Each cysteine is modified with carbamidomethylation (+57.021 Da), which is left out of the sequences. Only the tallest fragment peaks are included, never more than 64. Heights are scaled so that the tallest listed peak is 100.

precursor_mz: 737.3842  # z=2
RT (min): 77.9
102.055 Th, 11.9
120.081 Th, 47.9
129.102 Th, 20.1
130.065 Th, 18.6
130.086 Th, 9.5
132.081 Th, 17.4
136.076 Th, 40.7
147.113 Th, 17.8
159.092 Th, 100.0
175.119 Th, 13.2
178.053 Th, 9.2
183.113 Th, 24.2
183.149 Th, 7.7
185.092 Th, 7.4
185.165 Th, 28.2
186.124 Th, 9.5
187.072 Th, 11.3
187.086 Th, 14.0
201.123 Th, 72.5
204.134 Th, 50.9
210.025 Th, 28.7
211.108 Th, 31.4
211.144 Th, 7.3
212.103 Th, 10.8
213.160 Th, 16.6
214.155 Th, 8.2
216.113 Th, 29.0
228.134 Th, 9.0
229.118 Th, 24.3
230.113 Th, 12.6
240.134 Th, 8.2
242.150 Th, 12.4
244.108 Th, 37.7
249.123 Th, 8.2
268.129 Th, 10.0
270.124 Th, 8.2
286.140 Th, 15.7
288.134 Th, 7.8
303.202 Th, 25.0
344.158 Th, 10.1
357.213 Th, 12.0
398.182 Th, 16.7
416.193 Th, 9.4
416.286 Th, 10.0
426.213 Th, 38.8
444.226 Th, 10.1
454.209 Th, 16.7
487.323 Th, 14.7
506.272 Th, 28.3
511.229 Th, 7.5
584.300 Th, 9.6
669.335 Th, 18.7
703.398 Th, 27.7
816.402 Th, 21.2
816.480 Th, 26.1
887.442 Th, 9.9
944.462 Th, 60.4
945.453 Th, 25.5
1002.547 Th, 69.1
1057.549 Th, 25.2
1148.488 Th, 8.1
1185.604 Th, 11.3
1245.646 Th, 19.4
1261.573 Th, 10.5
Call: EVGWGELSQ[+0.9840]ALVGK (high)
Mods: deamidation on Q9
Calculated monoisotopic mass: 1472.7511 Da
Precursor error: +1.9 ppm
Cleavages seen: 10 of 13
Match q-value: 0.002
Protein match: Gasdermin pore forming domain-containing protein (PLOB_00033648, A0ABN8P0L2)
Taxon: Porites lobata
Precursor neutral mass: 1472.754 Da
Residues the ladder does not order: E1-V2, G5-E6, S8-Q9
Fragment ions:
102.055 Th, 11.9 "a1"
120.081 Th, 47.9 "?"
129.102 Th, 20.1 "y1-H2O"
130.065 Th, 18.6 "?"
130.086 Th, 9.5 "y1-NH3"
132.081 Th, 17.4 "?"
136.076 Th, 40.7 "?"
147.113 Th, 17.8 "y1"
159.092 Th, 100.0 "imm. W"
175.119 Th, 13.2 "?"
178.053 Th, 9.2 "?"
183.113 Th, 24.2 "?"
183.149 Th, 7.7 "?"
185.092 Th, 7.4 "?"
185.165 Th, 28.2 "internal-LV-CO"
186.124 Th, 9.5 "y2-H2O"
187.072 Th, 11.3 "internal-GE"
187.086 Th, 14.0 "?"
201.123 Th, 72.5 "a2"
204.134 Th, 50.9 "y2"
210.025 Th, 28.7 "?"
211.108 Th, 31.4 "b2-H2O"
211.144 Th, 7.3 "?"
212.103 Th, 10.8 "?"
213.160 Th, 16.6 "internal-LV"
214.155 Th, 8.2 "?"
216.113 Th, 29.0 "internal-GW-CO"
228.134 Th, 9.0 "?"
229.118 Th, 24.3 "b2"
230.113 Th, 12.6 "?"
240.134 Th, 8.2 "?"
242.150 Th, 12.4 "?"
244.108 Th, 37.7 "internal-GW"
249.123 Th, 8.2 "?"
268.129 Th, 10.0 "b3-H2O"
270.124 Th, 8.2 "?"
286.140 Th, 15.7 "b3"
288.134 Th, 7.8 "?"
303.202 Th, 25.0 "y3"
344.158 Th, 10.1 "?"
357.213 Th, 12.0 "?"
398.182 Th, 16.7 "?"
416.193 Th, 9.4 "?"
416.286 Th, 10.0 "y4"
426.213 Th, 38.8 "?"
444.226 Th, 10.1 "?"
454.209 Th, 16.7 "b4-H2O"
487.323 Th, 14.7 "y5"
506.272 Th, 28.3 "?"
511.229 Th, 7.5 "b5-H2O"
584.300 Th, 9.6 "?"
669.335 Th, 18.7 "?"
703.398 Th, 27.7 "y7"
816.402 Th, 21.2 "?"
816.480 Th, 26.1 "y8"
887.442 Th, 9.9 "?"
944.462 Th, 60.4 "?"
945.453 Th, 25.5 "?"
1002.547 Th, 69.1 "y10"
1057.549 Th, 25.2 "?"
1148.488 Th, 8.1 "?"
1185.604 Th, 11.3 "?"
1245.646 Th, 19.4 "y12"
1261.573 Th, 10.5 "?"

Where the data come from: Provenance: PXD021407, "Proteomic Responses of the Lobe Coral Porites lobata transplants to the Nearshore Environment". The material is from Porites lobata. Sample details: material: coral fragment; extract: host S9 post-mitochondrial protein fraction, tryptic digest. enzyme=trypsin. Recorded with HCD fragmentation (instrument: Q Exactive).